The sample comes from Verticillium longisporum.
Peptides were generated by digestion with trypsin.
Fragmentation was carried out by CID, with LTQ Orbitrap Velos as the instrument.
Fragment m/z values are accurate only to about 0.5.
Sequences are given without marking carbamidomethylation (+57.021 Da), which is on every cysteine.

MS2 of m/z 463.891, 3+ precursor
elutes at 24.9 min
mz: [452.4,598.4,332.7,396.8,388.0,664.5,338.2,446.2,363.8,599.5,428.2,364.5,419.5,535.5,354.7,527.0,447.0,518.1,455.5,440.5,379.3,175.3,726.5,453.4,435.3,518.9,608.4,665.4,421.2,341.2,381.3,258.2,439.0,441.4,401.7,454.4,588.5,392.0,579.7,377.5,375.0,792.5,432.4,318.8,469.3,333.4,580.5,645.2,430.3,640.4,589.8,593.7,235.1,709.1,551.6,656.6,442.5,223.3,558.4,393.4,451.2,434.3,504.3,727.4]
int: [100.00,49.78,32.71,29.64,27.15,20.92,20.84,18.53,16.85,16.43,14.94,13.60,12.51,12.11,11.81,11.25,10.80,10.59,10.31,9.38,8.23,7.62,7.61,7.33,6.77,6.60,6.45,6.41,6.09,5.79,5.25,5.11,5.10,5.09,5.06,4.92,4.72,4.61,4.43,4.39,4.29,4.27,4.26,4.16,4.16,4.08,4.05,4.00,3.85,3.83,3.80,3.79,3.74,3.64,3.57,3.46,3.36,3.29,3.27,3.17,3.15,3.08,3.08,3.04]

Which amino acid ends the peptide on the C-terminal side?
Arginine, i.e. R.

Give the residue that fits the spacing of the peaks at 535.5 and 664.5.
Gap 129.0: glutamate (E), residue mass 129.0.

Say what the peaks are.
- y(1)+ +R, 175.3
- y(2)+ +Y, 338.2
- y(3)+ +M, 469.3
- y(4)+ +E, 598.4
- y(5)+ +Q, 726.5
- y(5)++, 363.8
- y(6)++ +E, 428.2
- b(4)+, 421.2
- b(5)+ +N, 535.5
- b(6)+ +E, 664.5
- b(6)++, 332.7
- b(7)+ +Q, 792.5
- b(7)++, 396.8
- b(9)++ +EM, 527.0
- y(5)-H2O++, 354.7
- y(6)-H2O++, 419.5
- b(7)-H2O++, 388.0
- b(9)-H2O++, 518.1
- a(2)+, 223.3
- b(8)-H2O++ or y(3)-NH3+, 452.4
- y(4)+ isotope, 599.5
- b(6)+ isotope, 665.4
- y(5)+ isotope, 727.4

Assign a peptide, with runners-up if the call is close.
#1 HLIGNEQEMYR | 99%